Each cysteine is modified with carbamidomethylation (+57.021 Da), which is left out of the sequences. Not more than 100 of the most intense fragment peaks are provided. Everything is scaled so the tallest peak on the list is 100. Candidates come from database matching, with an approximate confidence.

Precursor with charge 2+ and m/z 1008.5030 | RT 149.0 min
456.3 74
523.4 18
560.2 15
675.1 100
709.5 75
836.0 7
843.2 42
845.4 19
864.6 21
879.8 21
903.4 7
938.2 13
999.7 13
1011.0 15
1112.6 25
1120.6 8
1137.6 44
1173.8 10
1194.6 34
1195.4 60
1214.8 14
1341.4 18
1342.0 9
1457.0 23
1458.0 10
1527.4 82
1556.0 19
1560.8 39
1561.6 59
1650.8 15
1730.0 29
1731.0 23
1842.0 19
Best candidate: AFAGGGVDPAYMGLGPVPAIR
Confidence: 99%
Other possibilities: none
Precursor mass error: -19.0 ppm
Backbone bonds with an ion: 9 of 20
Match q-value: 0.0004
Protein: Acetyl-CoA acetyltransferase (dsmv_0521, S7TGD7)
Taxon: Desulfococcus multivorans
Measured neutral mass: 2014.991 Da
Stretches of unproven order: A1-G6, P9-A10, Y11-M12, G15-V17, P18-I20
Annotated peaks:
  456.3 y4+
  560.2 b7+
  675.1 b8+
  709.5 y7+
  843.2 b10+
  879.8 y9+
  999.7 precursor-H2O++
  1120.6 b12-NH3+
  1137.6 b12+
  1173.8 y11+
  1194.6 b13+
  1342.0 y13+
  1457.0 y14+
  1458.0 y14+ isotope
  1556.0 y15+
  1560.8 b17+
  1842.0 b20+

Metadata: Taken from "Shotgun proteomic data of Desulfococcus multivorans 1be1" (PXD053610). Sample: Desulfococcus multivorans DSM 2059. Cell pellets lysed in urea/thiourea buffer, reduced (DTT), alkylated (iodoacetamide), trypsin in-solution digest; nanoLC trap-column with 25 cm C18, 240-min gradient; captive spray ESI, amaZon speed ETD ion trap, positive mode, top-20 MS/MS. Proteolysis was carried out with trypsin. Acquisition was done on Bruker Daltonics amaZon series. Fragments were measured at unit resolution, so match them within 0.5 m/z.